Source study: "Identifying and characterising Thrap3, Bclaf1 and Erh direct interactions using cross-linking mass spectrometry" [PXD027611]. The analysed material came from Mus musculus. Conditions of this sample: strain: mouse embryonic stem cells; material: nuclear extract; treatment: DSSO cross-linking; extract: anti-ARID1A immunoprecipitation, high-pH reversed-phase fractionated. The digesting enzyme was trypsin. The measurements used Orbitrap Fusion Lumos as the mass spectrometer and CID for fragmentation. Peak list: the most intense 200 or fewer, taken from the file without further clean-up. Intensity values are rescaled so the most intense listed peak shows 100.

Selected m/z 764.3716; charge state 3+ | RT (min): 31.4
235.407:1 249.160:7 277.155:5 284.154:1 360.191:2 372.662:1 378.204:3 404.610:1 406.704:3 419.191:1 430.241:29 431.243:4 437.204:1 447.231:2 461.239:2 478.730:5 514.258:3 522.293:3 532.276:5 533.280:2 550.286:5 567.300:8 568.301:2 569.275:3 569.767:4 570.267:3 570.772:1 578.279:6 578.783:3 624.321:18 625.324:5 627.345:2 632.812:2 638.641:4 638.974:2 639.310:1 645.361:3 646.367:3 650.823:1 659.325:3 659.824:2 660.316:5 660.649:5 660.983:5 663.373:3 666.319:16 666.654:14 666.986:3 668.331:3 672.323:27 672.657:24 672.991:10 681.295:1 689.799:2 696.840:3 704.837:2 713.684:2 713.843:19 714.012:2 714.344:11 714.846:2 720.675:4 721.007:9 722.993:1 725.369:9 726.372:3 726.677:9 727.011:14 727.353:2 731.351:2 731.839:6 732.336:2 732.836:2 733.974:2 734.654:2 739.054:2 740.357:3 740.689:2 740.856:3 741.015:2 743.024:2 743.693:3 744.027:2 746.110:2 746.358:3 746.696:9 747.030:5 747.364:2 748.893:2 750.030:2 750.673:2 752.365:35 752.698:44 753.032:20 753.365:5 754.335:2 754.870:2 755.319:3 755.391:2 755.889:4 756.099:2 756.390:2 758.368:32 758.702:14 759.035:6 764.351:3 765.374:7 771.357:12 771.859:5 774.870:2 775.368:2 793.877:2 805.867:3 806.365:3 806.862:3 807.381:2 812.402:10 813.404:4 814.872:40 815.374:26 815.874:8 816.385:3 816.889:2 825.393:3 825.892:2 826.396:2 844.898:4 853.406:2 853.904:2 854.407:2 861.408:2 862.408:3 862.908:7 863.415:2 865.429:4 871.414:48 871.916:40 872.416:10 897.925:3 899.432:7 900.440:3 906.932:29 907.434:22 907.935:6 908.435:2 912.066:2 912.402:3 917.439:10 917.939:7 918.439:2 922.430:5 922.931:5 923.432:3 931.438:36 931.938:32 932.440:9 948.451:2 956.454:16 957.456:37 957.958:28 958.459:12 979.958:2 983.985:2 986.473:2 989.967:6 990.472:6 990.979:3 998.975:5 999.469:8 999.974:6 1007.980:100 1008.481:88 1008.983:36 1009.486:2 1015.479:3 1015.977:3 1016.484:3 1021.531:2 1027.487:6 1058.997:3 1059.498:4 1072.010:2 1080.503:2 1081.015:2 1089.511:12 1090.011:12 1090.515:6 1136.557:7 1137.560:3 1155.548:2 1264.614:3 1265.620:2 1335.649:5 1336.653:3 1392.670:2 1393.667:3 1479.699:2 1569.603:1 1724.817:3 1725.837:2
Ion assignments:
  430.241 y4
  567.300 y5 +H
  284.154 y5(2+)
  624.321 y6 +G
  725.369 y7 +T
  812.402 y8 +S
  406.704 y8(2+)
  899.432 y9 +S
  956.454 y10 +G
  478.730 y10(2+)
  1027.487 y11 +A
  1155.548 y12 +Q
  578.279 y12(2+)
  713.843 y14(2+) +RD
  771.357 y15(2+) +D
  814.872 y16(2+) +S
  871.414 y17(2+) +L
  906.932 y18(2+) +A
  957.456 y19(2+) +T
  638.641 y19(3+)
  1007.980 y20(2+) +T
  672.323 y20(3+)
  1089.511 y21(2+) +Y
  726.677 y21(3+)
  277.155 b2 +IY
  378.204 b3 +T
  550.286 b5 +TA
  663.373 b6 +L
  865.429 b8 +SD
  1021.531 b9 +R
  1136.557 b10 +D
  1264.614 b11 +Q
  632.812 b11(2+)
  1335.649 b12 +A
  668.331 b12(2+)
  1392.670 b13 +G
  696.840 b13(2+)
  1479.699 b14 +S
  740.357 b14(2+)
  1724.817 b17 +STG
  862.908 b17(2+)
  931.438 b18(2+) +H
  979.958 b19(2+) +P
  1015.479 b20(2+) +A
  1058.997 b21(2+) +S
  569.275 y12-H2O(2+)
  569.767 y12-NH3(2+)
  704.837 y14-H2O(2+)
  805.867 y16-H2O(2+)
  862.408 y17-H2O(2+)
  897.925 y18-H2O(2+)
  948.451 y19-H2O(2+)
  998.975 y20-H2O(2+)
  999.469 y20-NH3(2+)
  1080.503 y21-H2O(2+)
  360.191 b3-H2O
  461.239 b4-H2O
  532.276 b5-H2O
  645.361 b6-H2O
  659.325 b12-H2O(2+)
  731.351 b14-H2O(2+)
  731.839 b14-NH3(2+)
  774.870 b15-H2O(2+)
  825.393 b16-H2O(2+)
  853.904 b17-H2O(2+)
  922.430 b18-H2O(2+)
  249.160 a2
  522.293 a5
  758.368 p-H2O(3+)
  437.204 int YTTA
  431.243 y4 13C
  533.280 b5-H2O 13C
  568.301 y5 13C
  570.267 y12-NH3(2+) 13C
  570.772 y12-NH3(2+) 13C2
  578.783 y12(2+) 13C
  625.324 y6 13C
  638.974 y19(3+) 13C
  639.310 y19(3+) 13C2
  659.824 b12-H2O(2+) 13C
  672.657 y20(3+) 13C
  672.991 y20(3+) 13C2
  714.344 y14(2+) 13C
  714.846 y14(2+) 13C2
  726.372 y7 13C
  727.011 y21(3+) 13C
  732.336 b14-NH3(2+) 13C
  732.836 b14-NH3(2+) 13C2
  740.856 b14(2+) 13C
  758.702 p-H2O(3+) 13C
  759.035 p-H2O(3+) 13C2
  771.859 y15(2+) 13C
  775.368 b15-H2O(2+) 13C
  806.365 y16-H2O(2+) 13C
  806.862 y16-H2O(2+) 13C2
  813.404 y8 13C
  815.374 y16(2+) 13C
  815.874 y16(2+) 13C2
  825.892 b16-H2O(2+) 13C
  826.396 b16-H2O(2+) 13C2
  854.407 b17-H2O(2+) 13C
  863.415 b17(2+) 13C
  871.916 y17(2+) 13C
  872.416 y17(2+) 13C2
  900.440 y9 13C
  907.434 y18(2+) 13C
  907.935 y18(2+) 13C2
  908.435 y18(2+) 13C3
  922.931 b18-H2O(2+) 13C
  923.432 b18-H2O(2+) 13C2
  931.938 b18(2+) 13C
  932.440 b18(2+) 13C2
  957.958 y19(2+) 13C
  958.459 y19(2+) 13C2
  999.974 y20-NH3(2+) 13C
  1008.481 y20(2+) 13C
  1008.983 y20(2+) 13C2
  1009.486 y20(2+) 13C3
  1015.977 b20(2+) 13C
  1016.484 b20(2+) 13C2
  1059.498 b21(2+) 13C
  1090.011 y21(2+) 13C
  1090.515 y21(2+) 13C2
  1137.560 b10 13C
  1265.620 b11 13C
  1336.653 b12 13C
  1393.667 b13 13C
Leading candidate: IYTTALSDRDQAGSSTGHPASR
Estimated confidence: 0.99
Other possibilities: none
Monoisotopic mass: 2290.0938 Da
Explained intensity: 78%
Cleavages seen: 21 of 21
Species: Mus musculus
Order not fixed by the main ion series: none